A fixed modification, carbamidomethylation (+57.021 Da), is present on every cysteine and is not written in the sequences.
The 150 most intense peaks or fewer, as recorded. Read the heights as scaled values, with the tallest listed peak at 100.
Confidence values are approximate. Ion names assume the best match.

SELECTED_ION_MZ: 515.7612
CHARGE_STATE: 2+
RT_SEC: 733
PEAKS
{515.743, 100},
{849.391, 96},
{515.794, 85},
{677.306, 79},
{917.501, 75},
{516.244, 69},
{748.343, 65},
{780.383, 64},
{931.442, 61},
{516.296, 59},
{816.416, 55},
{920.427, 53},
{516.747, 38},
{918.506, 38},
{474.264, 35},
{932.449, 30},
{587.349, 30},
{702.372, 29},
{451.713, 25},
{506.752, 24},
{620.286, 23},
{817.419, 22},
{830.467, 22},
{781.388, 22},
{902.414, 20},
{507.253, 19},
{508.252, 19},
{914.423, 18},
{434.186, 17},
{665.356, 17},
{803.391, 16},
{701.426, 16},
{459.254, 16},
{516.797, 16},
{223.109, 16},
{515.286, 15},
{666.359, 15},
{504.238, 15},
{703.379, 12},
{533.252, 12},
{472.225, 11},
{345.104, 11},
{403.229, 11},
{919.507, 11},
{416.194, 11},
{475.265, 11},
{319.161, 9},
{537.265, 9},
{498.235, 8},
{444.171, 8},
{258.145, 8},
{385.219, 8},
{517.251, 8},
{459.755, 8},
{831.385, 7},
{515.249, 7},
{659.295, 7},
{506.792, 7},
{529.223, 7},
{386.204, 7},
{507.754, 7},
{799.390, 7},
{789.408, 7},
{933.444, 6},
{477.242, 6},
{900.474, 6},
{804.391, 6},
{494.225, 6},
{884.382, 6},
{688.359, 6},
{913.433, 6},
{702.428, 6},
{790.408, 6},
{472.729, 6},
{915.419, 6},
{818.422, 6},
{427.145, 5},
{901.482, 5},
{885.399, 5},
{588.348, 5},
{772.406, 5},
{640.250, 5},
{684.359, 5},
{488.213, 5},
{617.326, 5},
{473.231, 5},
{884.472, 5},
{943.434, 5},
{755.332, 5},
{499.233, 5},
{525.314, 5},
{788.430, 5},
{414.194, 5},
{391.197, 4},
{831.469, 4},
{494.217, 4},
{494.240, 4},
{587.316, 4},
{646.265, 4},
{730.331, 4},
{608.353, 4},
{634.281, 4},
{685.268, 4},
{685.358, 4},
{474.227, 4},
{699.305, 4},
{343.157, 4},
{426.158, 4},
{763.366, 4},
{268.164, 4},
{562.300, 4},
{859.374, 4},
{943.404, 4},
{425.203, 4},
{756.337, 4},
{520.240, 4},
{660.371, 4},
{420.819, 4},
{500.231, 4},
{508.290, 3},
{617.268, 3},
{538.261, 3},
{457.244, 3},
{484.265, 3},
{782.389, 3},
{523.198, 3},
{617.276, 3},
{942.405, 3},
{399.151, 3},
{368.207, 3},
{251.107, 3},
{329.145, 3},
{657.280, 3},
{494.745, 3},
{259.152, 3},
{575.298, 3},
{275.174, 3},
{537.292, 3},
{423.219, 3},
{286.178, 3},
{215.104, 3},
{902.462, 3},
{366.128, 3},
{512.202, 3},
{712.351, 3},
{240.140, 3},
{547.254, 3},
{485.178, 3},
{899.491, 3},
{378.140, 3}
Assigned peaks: 275.174 = y2; 403.229 = y3; 474.264 = y4; 587.349 = y5; 702.372 = y6; 816.416 = y7; 931.442 = y8; 215.104 = b2; 329.145 = b3; 444.171 = b4; 258.145 = y2-NH3; 385.219 = y3-H2O; 386.204 = y3-NH3; 457.244 = y4-NH3; 684.359 = y6-H2O; 799.390 = y7-NH3; 913.433 = y8-H2O; 914.423 = y8-NH3; 426.158 = b4-H2O; 427.145 = b4-NH3; 506.752 = prec-H2O++; 343.157 = internal-NDL; 345.104 = internal-DND; 414.194 = internal-NDLA; 475.265 = y4 13C; 507.253 = prec-H2O++ 13C; 507.754 = prec-H2O++ 13C2; 588.348 = y5 13C; 685.358 = y6-H2O 13C; 703.379 = y6 13C; 817.419 = y7 13C; 818.422 = y7 13C2; 915.419 = y8-NH3 13C; 932.449 = y8 13C; 933.444 = y8 13C2
Best hit: VDNDLAQQK (prob. 0.99)
Modifications: none
Elemental formula: C42H71N13O17
Calculated mass: 1029.5091 Da
Precursor error: -1.2 ppm
Backbone bonds with an ion: 7 of 8
Measured neutral mass: 1029.508 Da
Stretches of unproven order: Q8-K9
Looks chimeric with: ISETRPLSK [z=2] - 587.316 = b5; 701.426 = y6; 830.467 = y7; 917.501 = y8

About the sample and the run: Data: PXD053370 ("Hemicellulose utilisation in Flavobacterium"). Material from Flavobacterium sp. F52 was analysed. Conditions of this sample: material: whole cells; medium: minimal A medium with glucose. The protein sample was treated with trypsin for digestion. Spectra were acquired on Orbitrap Fusion.